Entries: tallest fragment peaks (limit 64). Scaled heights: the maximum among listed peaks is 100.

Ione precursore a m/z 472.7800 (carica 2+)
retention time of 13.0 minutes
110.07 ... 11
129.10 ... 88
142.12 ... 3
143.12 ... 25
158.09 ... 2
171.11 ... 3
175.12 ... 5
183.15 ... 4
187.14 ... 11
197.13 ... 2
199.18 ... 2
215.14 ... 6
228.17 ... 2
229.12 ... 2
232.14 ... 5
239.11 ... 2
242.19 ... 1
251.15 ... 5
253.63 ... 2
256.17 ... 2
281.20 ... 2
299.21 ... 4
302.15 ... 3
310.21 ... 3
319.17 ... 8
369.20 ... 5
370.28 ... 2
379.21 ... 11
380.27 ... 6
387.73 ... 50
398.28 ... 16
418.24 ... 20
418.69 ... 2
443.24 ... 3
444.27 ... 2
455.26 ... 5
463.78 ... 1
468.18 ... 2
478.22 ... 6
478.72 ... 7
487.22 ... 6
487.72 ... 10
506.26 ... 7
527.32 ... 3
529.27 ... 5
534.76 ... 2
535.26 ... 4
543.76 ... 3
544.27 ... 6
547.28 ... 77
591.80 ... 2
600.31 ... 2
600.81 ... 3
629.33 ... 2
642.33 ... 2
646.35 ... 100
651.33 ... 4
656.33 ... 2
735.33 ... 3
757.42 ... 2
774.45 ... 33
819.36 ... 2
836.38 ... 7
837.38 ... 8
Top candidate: GIKVEVSGR (almost certain)
Modifications: none | Calculated monoisotopic mass: 943.5451 Da | Precursor error: +0.4 ppm | Matched intensity: 62% | Bonds covered: 8 of 8 | Protein match: Small ribosomal subunit protein uS3 (rpsC, Q9KNZ0) | Taxon: Vibrio cholerae | Precursor neutral mass: 943.545 Da | Order not fixed by the main ion series: none
Assigned peaks: a2 143.12 | y1-NH3 158.09 | b2 171.11 | y1 175.12 | KV internal 228.17 | VE internal 229.12 | y2 232.14 | IK internal 242.19 | b3-H2O 281.20 | b3 299.21 | y3-NH3 302.15 | y3 319.17 | a4 370.28 | y7-NH3^2 379.21 | b4-H2O 380.27 | y7^2 387.73 | b4 398.28 | y4 418.24 | y8^2 444.27 | prec-H2O^2 463.78 | b5 527.32 | y5-H2O 529.27 | y5 547.28 | y6-NH3 629.33 | y6 646.35 | y7-NH3 757.42 | y7 774.45
Apparently also in the isolation window: LTILHTNDHHGR, charge 3, m/z 471.92; its peaks: b2 215.14 | y3 369.20 | y4 506.26 | y6 735.33 | y7 836.38

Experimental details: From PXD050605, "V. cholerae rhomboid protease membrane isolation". Sample source (organism): Vibrio cholerae O1 biovar El Tor str. N16961. Membrane fractions of Vibrio cholerae wild type, a glpG deletion mutant and an rssP insertion mutant were compared by label-free proteomics. The aim was to find proteins that need the rhomboid proteases GlpG or RssP for membrane localization. Sample details: strain: N16961; material: membrane fraction; fraction: gel band 10. Protein cleavage by trypsin. The peptides were measured on Orbitrap Fusion Lumos.